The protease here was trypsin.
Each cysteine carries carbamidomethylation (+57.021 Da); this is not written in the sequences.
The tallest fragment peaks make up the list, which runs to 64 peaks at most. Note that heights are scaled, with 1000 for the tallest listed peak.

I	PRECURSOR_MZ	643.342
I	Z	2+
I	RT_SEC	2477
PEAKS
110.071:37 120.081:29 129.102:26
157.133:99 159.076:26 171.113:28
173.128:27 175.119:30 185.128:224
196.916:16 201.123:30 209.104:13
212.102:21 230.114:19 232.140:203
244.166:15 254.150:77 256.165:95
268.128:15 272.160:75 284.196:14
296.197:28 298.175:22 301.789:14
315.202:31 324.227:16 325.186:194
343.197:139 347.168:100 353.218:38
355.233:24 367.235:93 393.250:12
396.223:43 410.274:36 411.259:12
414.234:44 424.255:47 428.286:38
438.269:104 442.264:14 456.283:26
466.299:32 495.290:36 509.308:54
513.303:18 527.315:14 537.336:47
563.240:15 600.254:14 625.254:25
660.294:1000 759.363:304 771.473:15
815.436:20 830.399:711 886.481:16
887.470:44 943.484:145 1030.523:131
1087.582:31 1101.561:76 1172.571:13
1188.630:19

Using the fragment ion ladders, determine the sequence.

With a charge of 2+, the precursor at m/z 643.342 amounts to 1284.669 Da as a neutral molecule.

For the y series, read from the C-terminus and start from water plus a proton (19.018):
y1 175.119: +156.101 = R
y2 232.140: +57.021 = G
y3 347.168: +115.028 = D
y5 563.240: +216.072 = a gap that could be D + T, or E + S
y6 660.294: +97.054 = P
y7 759.363: +99.069 = V
y8 830.399: +71.036 = A
y9 943.484: +113.085 = L/I
y10 1030.523: +87.039 = S
y11 1101.561: +71.038 = A
Mass difference, last y ion to MH+: 184.12 = a gap that could be A + L/I

Reading the b ions from the N-terminus, with a proton (1.007) as the start:
b2 185.128: +184.121 = a gap that could be A + L/I
b3 256.165: +71.037 = A
b4 343.197: +87.032 = S
b5 456.283: +113.086 = L/I
b6 527.315: +71.032 = A

The steps fix [184.121 Da]ASLAVP[216.072 Da]DGR, where a mass stands for residues that they leave open. L = Leu or Ile.

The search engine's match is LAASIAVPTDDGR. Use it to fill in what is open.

LA accounts for the 184.121 gap (calc. 184.121).
TD accounts for the 216.072 gap (calc. 216.075).
The whole peptide comes to 1284.667 Da, against 1284.669 measured.

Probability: 99%
Fragment ions: 660.294 -> y6, 830.399 -> y8, 759.363 -> y7, 185.128 -> b2, 232.140 -> y2, 325.186 -> b4-H2O, 943.484 -> y9, 343.197 -> b4, 1030.523 -> y10, 438.269 -> b5-H2O, 347.168 -> y3, 157.133 -> a2, 256.165 -> b3, 254.150 -> internal ASI-H2O, 1101.561 -> y11, 272.160 -> internal ASI, 509.308 -> b6-H2O, 428.286 -> a5, 315.202 -> a4, 201.123 -> internal SI, 175.119 -> y1, 171.113 -> internal AV, 173.128 -> internal SI-CO, 456.283 -> b5, 159.076 -> internal AS, 298.175 -> internal VPT, 212.102 -> internal AAS-H2O, 230.114 -> internal AAS, 563.240 -> y5, 284.196 -> internal IAV, 527.315 -> b6